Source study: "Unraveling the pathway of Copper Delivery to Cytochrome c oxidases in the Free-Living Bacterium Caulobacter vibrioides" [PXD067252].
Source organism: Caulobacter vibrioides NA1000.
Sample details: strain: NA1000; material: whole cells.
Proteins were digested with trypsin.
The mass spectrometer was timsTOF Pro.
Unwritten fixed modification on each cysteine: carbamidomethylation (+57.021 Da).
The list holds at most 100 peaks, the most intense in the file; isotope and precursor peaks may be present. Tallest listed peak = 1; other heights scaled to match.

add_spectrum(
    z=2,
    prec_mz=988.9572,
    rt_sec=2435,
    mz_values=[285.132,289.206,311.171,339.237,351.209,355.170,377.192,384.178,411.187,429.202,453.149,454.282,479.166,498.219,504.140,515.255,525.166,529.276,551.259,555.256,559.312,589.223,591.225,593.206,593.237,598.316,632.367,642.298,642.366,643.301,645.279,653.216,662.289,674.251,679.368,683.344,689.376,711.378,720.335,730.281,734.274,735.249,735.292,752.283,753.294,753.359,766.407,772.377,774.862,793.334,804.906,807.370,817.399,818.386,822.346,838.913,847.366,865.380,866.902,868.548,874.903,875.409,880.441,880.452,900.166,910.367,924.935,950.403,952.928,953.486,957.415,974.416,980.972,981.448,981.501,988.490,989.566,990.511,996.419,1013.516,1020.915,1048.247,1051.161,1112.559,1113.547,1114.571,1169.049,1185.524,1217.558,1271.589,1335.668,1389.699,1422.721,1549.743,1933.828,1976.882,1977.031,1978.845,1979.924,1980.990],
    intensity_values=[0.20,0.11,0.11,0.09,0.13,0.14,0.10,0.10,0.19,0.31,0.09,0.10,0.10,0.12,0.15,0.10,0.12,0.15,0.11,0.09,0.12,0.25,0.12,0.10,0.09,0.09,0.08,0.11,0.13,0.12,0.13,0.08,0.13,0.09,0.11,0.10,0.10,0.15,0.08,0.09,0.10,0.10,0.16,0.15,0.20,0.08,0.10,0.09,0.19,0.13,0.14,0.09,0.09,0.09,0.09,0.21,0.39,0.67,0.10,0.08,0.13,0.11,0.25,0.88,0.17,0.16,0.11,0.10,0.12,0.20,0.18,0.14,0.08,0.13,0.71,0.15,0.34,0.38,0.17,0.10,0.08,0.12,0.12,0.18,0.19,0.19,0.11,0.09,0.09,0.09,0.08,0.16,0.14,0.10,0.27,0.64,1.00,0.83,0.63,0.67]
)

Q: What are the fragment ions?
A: 679.368 is y5+, 766.407 is y6+ +S, 880.452 is y8+ +GG, 981.501 is y9+ +T, 1112.559 is y10+ +M, 774.862 is y13++ +CYL, 874.903 is y15++ +AE, 429.202 is b4+, 589.223 is b5+ +C, 752.283 is b6+ +Y, 865.380 is b7+ +L, 996.419 is b8+ +M, 411.187 is b4-H2O+, 734.274 is b6-H2O+, 847.366 is b7-H2O+, 875.409 is y15++ iso1

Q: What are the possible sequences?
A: EVAECYLMTGGSDYLLR
Conf.: 0.99

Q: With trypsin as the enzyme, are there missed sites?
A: The peptide contains none.

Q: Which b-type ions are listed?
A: b4, b5, b6, b7 and b8.

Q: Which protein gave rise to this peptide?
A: AsnC-family transcriptional regulator (CCNA_03688, A0A0H3CFN2), residues 98 to 114.